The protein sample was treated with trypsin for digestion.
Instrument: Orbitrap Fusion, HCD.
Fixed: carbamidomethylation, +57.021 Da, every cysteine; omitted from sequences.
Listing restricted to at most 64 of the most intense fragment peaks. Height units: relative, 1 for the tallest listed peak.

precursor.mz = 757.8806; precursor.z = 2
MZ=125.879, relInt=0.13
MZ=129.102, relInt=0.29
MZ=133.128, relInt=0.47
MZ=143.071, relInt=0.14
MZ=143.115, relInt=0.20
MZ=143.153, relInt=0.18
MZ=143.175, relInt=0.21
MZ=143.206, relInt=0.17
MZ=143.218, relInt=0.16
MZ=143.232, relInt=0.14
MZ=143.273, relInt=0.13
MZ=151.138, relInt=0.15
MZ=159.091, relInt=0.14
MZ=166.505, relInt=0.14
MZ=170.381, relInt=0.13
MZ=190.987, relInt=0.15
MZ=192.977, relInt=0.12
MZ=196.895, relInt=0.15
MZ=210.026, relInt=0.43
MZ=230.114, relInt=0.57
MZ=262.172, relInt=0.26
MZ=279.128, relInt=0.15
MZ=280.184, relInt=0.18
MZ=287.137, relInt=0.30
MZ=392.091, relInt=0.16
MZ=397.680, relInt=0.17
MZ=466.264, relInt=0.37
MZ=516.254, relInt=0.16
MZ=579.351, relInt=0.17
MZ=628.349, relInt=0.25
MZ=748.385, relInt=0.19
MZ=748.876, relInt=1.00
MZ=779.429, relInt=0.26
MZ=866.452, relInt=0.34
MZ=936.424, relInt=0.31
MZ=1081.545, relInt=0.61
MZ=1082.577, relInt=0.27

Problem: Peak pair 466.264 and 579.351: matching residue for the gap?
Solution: The gap equals 113.087 and corresponds to leucine or isoleucine (L/I), which has a residue mass of 113.084.

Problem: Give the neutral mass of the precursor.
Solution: From (m/z − 1.00728) × 2 we get 1513.747 Da.

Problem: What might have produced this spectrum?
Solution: EGDK[+4.0251]SQSAEIWEK[+4.0251]
Estimated probability: 99%
Next best: none close

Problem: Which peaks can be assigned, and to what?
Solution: {"151.14": "y1 +K[+4.0251]", "280.18": "y2 +E", "466.26": "y3 +W", "579.35": "y4 +I", "779.43": "y6 +AE", "866.45": "y7 +S", "1081.55": "y9 +SQ", "936.42": "b9", "133.13": "y1-H2O", "262.17": "y2-H2O", "516.25": "b10-H2O++", "748.88": "p-H2O++", "287.14": "internal-QSA", "159.09": "imm W"}

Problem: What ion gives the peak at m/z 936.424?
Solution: m/z 936.424 is assigned as b9, that is, the first 9 residues (EGDKSQSAE), charge 1+.

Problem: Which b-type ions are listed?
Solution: b9.